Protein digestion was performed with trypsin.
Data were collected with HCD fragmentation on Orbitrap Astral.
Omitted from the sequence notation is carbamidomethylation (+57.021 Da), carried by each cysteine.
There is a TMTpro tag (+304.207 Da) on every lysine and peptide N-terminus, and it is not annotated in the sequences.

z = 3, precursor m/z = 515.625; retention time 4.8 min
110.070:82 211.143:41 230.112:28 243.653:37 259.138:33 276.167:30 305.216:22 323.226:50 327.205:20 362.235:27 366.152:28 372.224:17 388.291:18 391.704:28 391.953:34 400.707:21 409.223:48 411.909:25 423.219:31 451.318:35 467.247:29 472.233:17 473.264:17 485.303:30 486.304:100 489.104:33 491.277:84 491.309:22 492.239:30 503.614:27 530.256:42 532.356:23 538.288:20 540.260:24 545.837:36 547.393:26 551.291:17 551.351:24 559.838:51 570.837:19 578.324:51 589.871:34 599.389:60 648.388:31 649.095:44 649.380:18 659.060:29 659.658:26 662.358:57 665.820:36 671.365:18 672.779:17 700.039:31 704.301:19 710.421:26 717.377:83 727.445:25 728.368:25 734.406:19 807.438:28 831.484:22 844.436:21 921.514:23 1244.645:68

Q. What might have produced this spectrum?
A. {"GEPETQLPLTR": "99%"}

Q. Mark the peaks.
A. 276.167 [y2], 486.304 [y4], 243.653 [y4^2], 599.389 [y5], 727.445 [y6], 362.235 [b1], 491.277 [b2], 717.377 [b4], 259.138 [y2-NH3], 372.224 [y3-NH3], 710.421 [y6-NH3], 473.264 [b2-H2O], 305.216 [whole tag]

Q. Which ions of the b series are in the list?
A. b1, b2 and b4.

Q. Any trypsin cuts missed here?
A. No site was missed.